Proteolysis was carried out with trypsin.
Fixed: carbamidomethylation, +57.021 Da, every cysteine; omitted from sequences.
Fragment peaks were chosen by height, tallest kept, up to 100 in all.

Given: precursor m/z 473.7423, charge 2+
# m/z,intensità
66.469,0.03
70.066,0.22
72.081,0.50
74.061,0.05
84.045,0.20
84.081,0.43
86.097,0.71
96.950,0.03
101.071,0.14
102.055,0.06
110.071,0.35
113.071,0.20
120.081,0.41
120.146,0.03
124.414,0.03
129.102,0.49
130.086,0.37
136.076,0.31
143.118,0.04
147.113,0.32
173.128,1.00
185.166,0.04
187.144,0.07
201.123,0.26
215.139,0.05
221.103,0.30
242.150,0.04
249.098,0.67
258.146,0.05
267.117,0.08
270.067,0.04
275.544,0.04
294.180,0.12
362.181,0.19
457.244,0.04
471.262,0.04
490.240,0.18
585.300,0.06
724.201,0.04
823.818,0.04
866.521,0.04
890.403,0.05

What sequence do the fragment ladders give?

The precursor at m/z 473.7423 with charge 2+ has a neutral mass of 945.470 Da.

We read the y series from the C-terminus, starting from water plus a proton (19.018):
y1 147.113: +128.095 = K
y2 294.180: +147.067 = F
y3 457.244: +163.064 = Y
y4 585.300: +128.056 = Q
Difference between MH+ and the last y ion: 361.18 = residues left unassigned

The b series is read from the N-terminus and starts from a proton (1.007):
b2 249.098: +248.091 = a gap that fits M(+15.99) + T (order open)
b3 362.181: +113.083 = L/I
b4 490.240: +128.059 = Q
What is left from the last b ion to MH+ less water: 438.23 = residues left unassigned

Sequence with mass gaps: [248.091]LQYFK. Any L could be I.

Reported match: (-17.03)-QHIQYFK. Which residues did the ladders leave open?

248.091 Da is (-17.03)-QH, whose residues add up to 248.091.
The peptide's calculated mass is 945.471 Da.

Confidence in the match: almost certain, 99%
Peak assignments:
- 84.045: a1
- 84.081: Imm-K-NH3
- 86.097: Imm-L/I
- 101.071: Imm-Q
- 110.071: Imm-H
- 120.081: Imm-F
- 129.102: y1-H2O
- 130.086: y1-NH3
- 136.076: Imm-Y
- 147.113: y1
- 221.103: a2
- 242.150: internal-IQ
- 249.098: b2
- 294.180: y2
- 362.181: b3
- 457.244: y3
- 490.240: b4
- 585.300: y4